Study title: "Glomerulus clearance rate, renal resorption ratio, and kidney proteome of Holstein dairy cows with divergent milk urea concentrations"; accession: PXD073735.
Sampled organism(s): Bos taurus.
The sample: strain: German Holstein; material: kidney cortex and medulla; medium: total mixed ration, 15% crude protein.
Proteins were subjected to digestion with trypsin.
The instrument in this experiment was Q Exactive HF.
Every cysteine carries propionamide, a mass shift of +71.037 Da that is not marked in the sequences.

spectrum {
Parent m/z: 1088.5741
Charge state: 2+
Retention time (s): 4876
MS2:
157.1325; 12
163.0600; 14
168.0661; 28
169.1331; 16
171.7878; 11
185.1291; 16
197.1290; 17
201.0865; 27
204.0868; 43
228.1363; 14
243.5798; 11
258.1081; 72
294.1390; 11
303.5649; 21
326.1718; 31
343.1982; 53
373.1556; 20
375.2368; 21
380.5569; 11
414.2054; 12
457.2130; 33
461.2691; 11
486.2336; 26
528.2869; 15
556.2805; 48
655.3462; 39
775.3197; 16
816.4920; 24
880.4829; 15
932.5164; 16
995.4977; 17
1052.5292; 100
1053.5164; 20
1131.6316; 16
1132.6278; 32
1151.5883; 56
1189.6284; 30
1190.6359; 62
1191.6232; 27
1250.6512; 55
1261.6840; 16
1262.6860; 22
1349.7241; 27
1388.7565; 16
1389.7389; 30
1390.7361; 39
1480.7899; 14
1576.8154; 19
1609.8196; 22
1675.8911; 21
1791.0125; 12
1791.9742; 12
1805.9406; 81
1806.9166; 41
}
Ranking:
1) AEGIPVEMVVVGDDSAFTVLK (confidence 90%)
Theoretical neutral mass: 2175.1133 Da
Precursor error: +9.3 ppm
Explained intensity: 43%
Cleavages seen: 11 of 20
Protein: Triokinase/FMN cyclase (TKFC, Q58DK4)
Location: 127-147
Order not shown by the fragments: A1-E2, P5-V6, D14-K21
Peak annotations:
201.09 b2
258.11 b3
326.17 int(PVE)
457.21 int(PVEM)
556.28 int(PVEMV)
655.35 int(PVEMVV)
880.48 y8
995.50 y9
1052.53 y10
1151.59 y11
1250.65 y12
1349.72 y13
1480.79 y14
1609.82 y15
1805.94 y17